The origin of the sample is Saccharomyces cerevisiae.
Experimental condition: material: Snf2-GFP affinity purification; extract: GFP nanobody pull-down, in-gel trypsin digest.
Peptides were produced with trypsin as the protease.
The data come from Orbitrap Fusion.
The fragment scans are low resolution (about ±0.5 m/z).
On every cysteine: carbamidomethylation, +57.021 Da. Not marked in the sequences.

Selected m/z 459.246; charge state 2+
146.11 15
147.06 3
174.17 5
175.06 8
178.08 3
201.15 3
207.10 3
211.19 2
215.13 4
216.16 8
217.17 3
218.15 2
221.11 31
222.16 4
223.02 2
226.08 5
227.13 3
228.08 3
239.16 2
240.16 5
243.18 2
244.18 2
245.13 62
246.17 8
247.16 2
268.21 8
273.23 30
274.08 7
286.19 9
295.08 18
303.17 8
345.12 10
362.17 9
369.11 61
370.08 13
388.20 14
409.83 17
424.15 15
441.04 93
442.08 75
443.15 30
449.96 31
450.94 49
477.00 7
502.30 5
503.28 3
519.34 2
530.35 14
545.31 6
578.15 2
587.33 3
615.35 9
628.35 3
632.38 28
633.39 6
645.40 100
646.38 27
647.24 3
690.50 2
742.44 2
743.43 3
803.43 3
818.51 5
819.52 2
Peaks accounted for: y1 = 175.06, y2 = 303.17, y4 = 530.35, y5 = 645.40, b1 = 174.17, b2 = 273.23, b3 = 388.20, b5 = 615.35, b6 = 743.43, y2-NH3 = 286.19, y5-NH3 = 628.35, a1 = 146.11, a2 = 245.13, a5 = 587.33, prec-H2O++ = 449.96, y5 M+1 = 646.38
Likeliest peptide: (+42.01)-MVDVQKR (95%)
Mods: acetylation on the N-terminus; Theoretical neutral mass: 916.4800 Da; Share of listed intensity explained: 37%; Backbone bonds with an ion: 5 of 6; Source protein: GLC7-interacting protein 4 (GIP4, P39732); Organism: Saccharomyces cerevisiae; Measured neutral mass: 916.477 Da; Stretches of unproven order: V4-Q5